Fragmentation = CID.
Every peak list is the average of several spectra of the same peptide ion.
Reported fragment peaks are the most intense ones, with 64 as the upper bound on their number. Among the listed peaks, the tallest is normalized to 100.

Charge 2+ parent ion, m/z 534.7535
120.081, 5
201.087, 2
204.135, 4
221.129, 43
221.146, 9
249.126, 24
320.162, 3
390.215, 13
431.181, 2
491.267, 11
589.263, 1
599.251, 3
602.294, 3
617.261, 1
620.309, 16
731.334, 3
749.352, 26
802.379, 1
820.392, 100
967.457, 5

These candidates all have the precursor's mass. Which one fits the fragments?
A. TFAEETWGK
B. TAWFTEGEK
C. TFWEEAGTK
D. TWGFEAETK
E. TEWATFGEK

A - TFAEETWGK.

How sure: confident
Identified fragments: y2 204.14, y3 390.22, y4 491.27, y5 620.31, y6 749.35, y7 820.39, y8 967.46, b2 249.13, b3 320.16, y5-H2O 602.29, y6-H2O 731.33, y7-H2O 802.38, a2 221.13, int. AE 201.09, int. AEET 431.18, imm(F) 120.08